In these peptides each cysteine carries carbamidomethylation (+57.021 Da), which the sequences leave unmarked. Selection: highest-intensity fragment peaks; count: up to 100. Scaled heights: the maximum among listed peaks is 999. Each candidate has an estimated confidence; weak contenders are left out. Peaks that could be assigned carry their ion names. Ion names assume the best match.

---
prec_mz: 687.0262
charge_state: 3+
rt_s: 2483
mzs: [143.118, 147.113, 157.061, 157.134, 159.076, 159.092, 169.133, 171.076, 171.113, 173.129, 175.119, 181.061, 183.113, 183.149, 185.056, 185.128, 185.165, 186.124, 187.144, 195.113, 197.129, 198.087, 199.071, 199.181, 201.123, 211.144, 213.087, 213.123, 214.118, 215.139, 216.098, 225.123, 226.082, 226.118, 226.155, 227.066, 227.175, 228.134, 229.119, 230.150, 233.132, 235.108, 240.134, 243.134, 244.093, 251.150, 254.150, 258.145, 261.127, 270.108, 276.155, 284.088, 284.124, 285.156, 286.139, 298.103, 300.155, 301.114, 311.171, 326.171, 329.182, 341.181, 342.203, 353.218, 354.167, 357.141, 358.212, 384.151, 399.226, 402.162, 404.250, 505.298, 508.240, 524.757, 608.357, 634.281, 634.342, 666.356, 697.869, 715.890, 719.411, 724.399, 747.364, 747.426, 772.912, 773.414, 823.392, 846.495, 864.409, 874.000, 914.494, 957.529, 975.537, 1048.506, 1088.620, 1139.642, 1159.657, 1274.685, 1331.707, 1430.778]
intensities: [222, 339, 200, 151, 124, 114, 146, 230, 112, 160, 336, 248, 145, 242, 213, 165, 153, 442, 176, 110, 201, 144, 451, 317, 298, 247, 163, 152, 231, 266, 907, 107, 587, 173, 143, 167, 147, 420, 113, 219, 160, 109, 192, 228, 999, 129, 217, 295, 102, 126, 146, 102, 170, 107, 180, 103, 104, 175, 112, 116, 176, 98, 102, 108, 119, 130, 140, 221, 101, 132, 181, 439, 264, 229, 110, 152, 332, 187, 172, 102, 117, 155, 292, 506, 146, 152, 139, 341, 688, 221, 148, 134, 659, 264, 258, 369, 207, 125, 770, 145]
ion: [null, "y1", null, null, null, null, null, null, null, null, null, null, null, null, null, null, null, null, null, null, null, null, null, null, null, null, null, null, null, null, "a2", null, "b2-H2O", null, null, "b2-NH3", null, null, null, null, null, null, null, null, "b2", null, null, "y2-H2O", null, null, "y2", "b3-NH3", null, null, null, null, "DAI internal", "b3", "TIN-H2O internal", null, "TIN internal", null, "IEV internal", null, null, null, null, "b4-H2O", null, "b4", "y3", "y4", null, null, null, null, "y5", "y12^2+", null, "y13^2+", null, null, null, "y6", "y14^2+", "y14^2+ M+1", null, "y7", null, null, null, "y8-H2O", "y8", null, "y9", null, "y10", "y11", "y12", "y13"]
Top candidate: NEGTINVGDAIEVLETKEK
Confidence in the match: 0.99
Alternatives: -
Elemental formula: C87H147N23O34; Error: +4.2 ppm; Share of listed intensity explained: 41%; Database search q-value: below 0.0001; Protein match: Ferredoxin (VSAL_II0416, B6ER40); Protein's organism: Aliivibrio salmonicida

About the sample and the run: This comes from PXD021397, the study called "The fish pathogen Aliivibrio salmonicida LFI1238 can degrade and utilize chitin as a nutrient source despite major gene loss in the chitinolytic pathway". The sample comes from Aliivibrio salmonicida LFI1238. Sample conditions: strain: LFI1238; medium: minimal medium with 1% beta-chitin as sole carbon source; time: mid-exponential phase. The proteins underwent trypsin digestion. The peptide ions were fragmented by HCD; the mass spectrometer was Q Exactive.